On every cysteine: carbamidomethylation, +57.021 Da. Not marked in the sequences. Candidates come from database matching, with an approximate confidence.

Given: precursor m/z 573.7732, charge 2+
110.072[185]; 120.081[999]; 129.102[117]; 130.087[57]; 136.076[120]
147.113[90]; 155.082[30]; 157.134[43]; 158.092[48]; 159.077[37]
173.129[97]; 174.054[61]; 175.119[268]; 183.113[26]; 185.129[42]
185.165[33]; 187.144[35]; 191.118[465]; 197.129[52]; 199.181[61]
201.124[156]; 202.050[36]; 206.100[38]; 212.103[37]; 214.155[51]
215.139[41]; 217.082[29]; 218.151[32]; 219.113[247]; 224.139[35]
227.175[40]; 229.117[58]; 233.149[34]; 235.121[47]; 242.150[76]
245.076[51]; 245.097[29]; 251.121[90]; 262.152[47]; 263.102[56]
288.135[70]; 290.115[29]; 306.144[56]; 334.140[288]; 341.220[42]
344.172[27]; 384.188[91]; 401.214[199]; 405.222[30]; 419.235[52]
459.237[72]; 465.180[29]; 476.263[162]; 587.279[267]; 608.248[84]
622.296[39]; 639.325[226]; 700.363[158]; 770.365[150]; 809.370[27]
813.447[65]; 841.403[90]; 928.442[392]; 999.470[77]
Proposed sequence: FASAMYGPFR - secure
Formula: C54H75N13O13S
Precursor error: -0.8 ppm
Bond coverage: 8 of 9
Protein match: Delta-aminolevulinic acid dehydratase (LOC118262986, A0A2H1WWZ8)
Residues: 205-214
Taxon: Spodoptera frugiperda
Observed mass: 1145.532 Da
What each peak is: 120.08 (Imm-F); 136.08 (Imm-Y); 155.08 (int GP); 158.09 (y1-NH3+); 159.08 (int AS); 175.12 (y1+); 191.12 (a2+); 219.11 (b2+); 288.14 (b3-H2O+); 290.12 (int SAM); 306.14 (b3+); 419.24 (y3+); 459.24 (y4-NH3+); 476.26 (y4+); 622.30 (y5-NH3+); 639.33 (y5+); 770.37 (y6+); 841.40 (y7+); 928.44 (y8+); 999.47 (y9+)

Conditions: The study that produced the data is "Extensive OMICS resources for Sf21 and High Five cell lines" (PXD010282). The study's record names Spodoptera frugiperda and Trichoplusia ni. Protein cleavage by trypsin. The software merged each recognised isotope cluster into one peak at charge 1.